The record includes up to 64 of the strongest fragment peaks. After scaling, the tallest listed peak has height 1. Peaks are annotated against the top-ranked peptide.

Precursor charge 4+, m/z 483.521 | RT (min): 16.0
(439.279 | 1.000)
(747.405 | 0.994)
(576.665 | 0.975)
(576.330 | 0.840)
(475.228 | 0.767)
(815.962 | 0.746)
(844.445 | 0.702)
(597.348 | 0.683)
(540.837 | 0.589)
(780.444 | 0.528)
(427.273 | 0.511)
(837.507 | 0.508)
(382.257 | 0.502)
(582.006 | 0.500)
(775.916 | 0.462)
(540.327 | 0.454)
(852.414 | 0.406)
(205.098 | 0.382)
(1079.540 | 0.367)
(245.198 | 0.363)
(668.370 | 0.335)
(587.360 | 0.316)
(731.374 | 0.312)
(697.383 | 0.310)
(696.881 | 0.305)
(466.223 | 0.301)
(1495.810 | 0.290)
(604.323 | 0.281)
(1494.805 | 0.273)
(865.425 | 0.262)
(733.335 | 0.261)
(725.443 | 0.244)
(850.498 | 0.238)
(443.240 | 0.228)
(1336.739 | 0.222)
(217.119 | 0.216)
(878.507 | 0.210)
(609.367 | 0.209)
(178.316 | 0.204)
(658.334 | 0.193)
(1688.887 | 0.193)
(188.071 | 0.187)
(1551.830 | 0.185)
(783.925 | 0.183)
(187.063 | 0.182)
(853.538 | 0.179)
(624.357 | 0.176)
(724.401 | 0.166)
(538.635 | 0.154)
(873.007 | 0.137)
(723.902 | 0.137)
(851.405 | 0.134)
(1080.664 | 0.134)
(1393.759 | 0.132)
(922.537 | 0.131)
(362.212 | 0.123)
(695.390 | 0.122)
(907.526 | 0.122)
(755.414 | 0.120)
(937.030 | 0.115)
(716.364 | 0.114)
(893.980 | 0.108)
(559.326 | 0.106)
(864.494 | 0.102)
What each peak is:
205.10	y1 +W
559.33	y5
731.37	y7 +GD
755.41	y14²⁺
783.93	y15²⁺ +G
658.33	z6
852.41	z8 +HG
1079.54	z10 +NL
604.32	z11²⁺ +K
668.37	z12²⁺ +K
696.88	z13²⁺ +G
747.41	z14²⁺ +T
775.92	z15²⁺ +G
844.45	z16²⁺ +H
893.98	z17²⁺ +V
538.64	b16³⁺
576.33	b17³⁺ +L
245.20	c2 +KV
382.26	c3 +H
439.28	c4 +G
540.33	c5 +T
597.35	c6 +G
725.44	c7 +K
853.54	c8 +K
427.27	c8²⁺
1080.66	c10 +NL
540.84	c10²⁺
609.37	c11²⁺ +H
695.39	c13²⁺ +GD
723.90	c14²⁺ +G
780.44	c15²⁺ +I
815.96	c16²⁺ +A
582.01	c17³⁺ +L
716.36	z7+H
1336.74	z12+H
1393.76	z13+H
1494.81	z14+H
1551.83	z15+H
1688.89	z16+H
576.67	b17³⁺ iso1
697.38	z13²⁺ iso1
724.40	c14²⁺ iso1
1495.81	z14+H iso1
Best hit: KVHGTGKKNLHGDGIALW
Confidence: 99%
Lower-ranked matches: none
Mods: none
Calculated mass: 1930.0537 Da
Residues the ladder does not order: N9-L10

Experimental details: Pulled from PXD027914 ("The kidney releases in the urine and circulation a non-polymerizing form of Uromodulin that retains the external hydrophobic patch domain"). The sample material stems from Homo sapiens. Sample conditions: method: Orbitrap Fusion Lumos, chymotrypsin digest, EThcD. Proteolytic enzyme: chymotrypsin. Fragmentation type: EThcD.